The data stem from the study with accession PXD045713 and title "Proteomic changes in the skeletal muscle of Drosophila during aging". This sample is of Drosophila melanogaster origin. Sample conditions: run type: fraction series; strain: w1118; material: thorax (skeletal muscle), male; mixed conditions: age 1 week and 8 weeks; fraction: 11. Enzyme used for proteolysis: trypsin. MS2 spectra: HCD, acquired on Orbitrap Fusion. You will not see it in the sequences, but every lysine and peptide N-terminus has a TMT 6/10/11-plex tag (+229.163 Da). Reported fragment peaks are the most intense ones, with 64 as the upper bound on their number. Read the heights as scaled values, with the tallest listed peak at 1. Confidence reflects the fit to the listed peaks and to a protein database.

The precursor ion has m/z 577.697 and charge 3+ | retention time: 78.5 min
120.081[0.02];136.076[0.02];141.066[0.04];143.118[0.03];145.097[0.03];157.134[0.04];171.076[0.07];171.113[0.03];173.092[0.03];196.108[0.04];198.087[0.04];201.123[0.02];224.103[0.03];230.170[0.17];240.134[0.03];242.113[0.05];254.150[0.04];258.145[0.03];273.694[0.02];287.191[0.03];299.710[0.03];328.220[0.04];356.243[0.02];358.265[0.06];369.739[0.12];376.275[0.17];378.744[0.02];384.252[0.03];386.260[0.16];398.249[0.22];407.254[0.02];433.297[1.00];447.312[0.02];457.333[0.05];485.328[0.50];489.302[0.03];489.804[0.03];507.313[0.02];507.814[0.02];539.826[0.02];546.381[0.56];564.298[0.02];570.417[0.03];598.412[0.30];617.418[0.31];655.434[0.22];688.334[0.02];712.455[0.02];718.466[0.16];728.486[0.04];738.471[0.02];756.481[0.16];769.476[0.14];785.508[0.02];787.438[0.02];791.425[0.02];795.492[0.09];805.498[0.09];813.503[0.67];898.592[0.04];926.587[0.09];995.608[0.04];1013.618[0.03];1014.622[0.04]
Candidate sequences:
- GVVIGTGLSTAIGK: 0.99
Modifications: only the fixed ones
Chemical formula: C72[13C]8H141N17[15N]2O22
Theoretical neutral mass: 1730.0708 Da
Backbone bonds with an ion: 13 of 13
Protein match: Calcium-transporting ATPase sarcoplasmic/endoplasmic reticulum type (SERCA, P22700)
Species: Drosophila melanogaster
Residues whose order the peaks leave open: none
Peak labels:
- internal IG-CO, 143.118
- internal TA-CO, 145.097
- internal IG, 171.113
- internal TA, 173.092
- internal LS, 201.123
- cleaved tag, 230.170
- internal GLS-H2O, 240.134
- internal GLS, 258.145
- y3++, 273.694
- b1, 287.191
- a2, 358.265
- y1, 376.275
- b2, 386.260
- y2, 433.297
- a3, 457.333
- b3, 485.328
- y3, 546.381
- a4, 570.417
- b4, 598.412
- y4, 617.418
- b5, 655.434
- y5, 718.466
- a6, 728.486
- b6-H2O, 738.471
- b6, 756.481
- a7, 785.508
- b7-H2O, 795.492
- y6, 805.498
- b7, 813.503
- a8, 898.592
- b8, 926.587
- b9-H2O, 995.608
- b9, 1013.618
- b9 isotope, 1014.622